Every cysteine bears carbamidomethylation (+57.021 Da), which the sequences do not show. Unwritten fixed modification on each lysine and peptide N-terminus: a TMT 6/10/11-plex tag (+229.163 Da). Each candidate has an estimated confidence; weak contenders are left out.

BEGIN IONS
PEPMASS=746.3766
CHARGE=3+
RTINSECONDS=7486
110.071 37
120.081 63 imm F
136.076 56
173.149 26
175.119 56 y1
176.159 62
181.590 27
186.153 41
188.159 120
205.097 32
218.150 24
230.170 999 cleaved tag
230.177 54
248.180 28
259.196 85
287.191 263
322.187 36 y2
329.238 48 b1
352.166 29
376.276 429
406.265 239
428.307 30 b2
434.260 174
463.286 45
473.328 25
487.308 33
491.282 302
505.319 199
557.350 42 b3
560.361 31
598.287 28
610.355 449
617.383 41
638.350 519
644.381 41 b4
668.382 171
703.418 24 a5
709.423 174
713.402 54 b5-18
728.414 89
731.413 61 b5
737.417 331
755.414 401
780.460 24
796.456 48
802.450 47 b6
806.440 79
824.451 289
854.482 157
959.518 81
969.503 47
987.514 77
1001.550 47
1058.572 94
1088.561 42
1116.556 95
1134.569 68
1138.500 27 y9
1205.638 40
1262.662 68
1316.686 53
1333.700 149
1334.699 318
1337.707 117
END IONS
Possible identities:
* VVESSAPSLTNDEVEEFR: 0.90
Precursor mass error: +0.8 ppm | Explained intensity: 19% | Cleavages seen: 9 of 17 | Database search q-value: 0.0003 | Order not shown by the fragments: P7-L9, T10-E16
Likely also present: GFGFVSYEK, charge 2, m/z 746.42; its peaks: y1 376.276, b2 434.260, b3 491.282, y2 505.319, b4 638.350, y3 668.382, b5 737.417, y4 755.414, b6 824.451, y5 854.482, b7 987.514, y6 1001.550, y7 1058.572, b8 1116.556, y8 1205.638

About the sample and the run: Species: Sus scrofa domesticus. Conditions of this sample: material: lung tissue; tmt mix: control and hydrogen sulfide inhalation lung samples; fraction: fraction 4. The protein sample was treated with trypsin for digestion. Fragment spectra were generated by HCD and measured on Orbitrap Fusion Lumos.